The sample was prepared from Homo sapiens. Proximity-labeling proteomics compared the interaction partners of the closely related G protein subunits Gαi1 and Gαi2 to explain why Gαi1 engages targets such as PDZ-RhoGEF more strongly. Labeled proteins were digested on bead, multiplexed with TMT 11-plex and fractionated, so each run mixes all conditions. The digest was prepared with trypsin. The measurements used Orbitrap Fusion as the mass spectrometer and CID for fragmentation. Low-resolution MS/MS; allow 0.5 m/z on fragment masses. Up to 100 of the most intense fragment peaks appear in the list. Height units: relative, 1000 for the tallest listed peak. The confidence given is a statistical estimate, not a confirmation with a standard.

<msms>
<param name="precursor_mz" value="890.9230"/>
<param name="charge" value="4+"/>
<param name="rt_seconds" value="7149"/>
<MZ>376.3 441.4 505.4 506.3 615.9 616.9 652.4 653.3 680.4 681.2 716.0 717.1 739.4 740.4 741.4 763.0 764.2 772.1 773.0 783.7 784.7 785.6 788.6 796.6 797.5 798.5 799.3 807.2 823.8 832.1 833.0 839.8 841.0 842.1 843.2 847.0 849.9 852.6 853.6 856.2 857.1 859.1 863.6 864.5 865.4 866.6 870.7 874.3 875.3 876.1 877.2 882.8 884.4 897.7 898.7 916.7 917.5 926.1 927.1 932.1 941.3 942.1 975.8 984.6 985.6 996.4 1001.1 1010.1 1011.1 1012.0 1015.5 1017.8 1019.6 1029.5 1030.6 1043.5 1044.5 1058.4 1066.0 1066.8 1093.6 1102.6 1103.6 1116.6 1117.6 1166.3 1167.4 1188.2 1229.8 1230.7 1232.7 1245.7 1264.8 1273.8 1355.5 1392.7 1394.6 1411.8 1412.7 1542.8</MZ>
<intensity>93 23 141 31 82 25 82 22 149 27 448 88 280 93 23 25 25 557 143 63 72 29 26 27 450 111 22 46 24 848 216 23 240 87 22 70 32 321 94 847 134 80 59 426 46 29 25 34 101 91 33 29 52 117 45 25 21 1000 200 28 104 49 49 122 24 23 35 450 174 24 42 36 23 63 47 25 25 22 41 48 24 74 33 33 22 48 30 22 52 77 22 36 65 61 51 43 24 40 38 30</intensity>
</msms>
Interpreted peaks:
y1 376.3
y2 505.4
y2 iso1 506.3
b9^2 or y8^2 615.9
y3 652.4
y3 iso1 653.3
b11^2 716.0
y4 739.4
y4 iso1 740.4
y11^2 772.1
b12^2 797.5
b13^2 841.0
y5 852.6
y5 iso1 853.6
y13^2 856.2
b14^2 897.7
b15^2 926.1
y15^2 941.3
y16^2 984.6
b17^2 1010.1
y6 1015.5
y7 1102.6
y7 iso1 1103.6
b24^2 1411.8
y11 1542.8
Candidate sequences:
* (+229.16)-NSMHVDMADEAYSIGPAPSQQSYLSM(+15.99)EK(+229.16)	99%
Chemical formula: C146[13C]8H240N36[15N]2O52S3; Calculated mass: 3559.6675 Da; Mass error: -1.3 ppm; Explained intensity: 53%; From protein: Methylcrotonoyl-CoA carboxylase subunit alpha, mitochondrial (MCCC1, Q96RQ3); Taxon: Homo sapiens; Stretches of unproven order: N1-A11, P16-A17, P18-Q21